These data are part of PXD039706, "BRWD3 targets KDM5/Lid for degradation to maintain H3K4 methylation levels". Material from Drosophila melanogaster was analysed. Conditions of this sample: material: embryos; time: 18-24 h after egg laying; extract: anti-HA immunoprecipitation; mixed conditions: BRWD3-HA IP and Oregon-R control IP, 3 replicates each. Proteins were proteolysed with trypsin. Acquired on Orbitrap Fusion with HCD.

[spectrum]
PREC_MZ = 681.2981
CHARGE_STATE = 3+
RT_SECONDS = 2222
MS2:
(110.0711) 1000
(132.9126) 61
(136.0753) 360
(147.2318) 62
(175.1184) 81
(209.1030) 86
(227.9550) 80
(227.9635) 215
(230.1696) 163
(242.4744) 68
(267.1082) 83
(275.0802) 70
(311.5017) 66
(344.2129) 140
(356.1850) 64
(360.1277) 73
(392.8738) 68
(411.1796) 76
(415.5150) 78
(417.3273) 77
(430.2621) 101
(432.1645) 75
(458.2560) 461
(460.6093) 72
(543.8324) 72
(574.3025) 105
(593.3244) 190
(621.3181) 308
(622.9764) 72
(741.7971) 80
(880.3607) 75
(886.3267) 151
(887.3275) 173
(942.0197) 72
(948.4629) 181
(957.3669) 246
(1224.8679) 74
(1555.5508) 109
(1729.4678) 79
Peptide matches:
#1 [TMT6plex]-NNYPTEHAC[Carbamidomethyl]NYNC[Carbamidomethyl]R (confident, 99%)
Elemental formula: C81[13C]4H125N26[15N]O28S2
Precursor error: -0.4 ppm
Backbone bonds with an ion: 7 of 13
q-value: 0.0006
Taxon: Drosophila melanogaster
Order not shown by the fragments: P4-E6, C9-C13
Assignments:
110.07: imm. H
136.08: imm. Y
175.12: y1
209.10: int(HA)
230.17: cleaved tag
267.11: int(EH)
275.08: int(C[Carbamidomethyl]N)
344.21: b1
430.26: a2
432.16: y3-NH3
458.26: b2
593.32: a3
621.32: b3
886.33: y6
948.46: b6
957.37: y7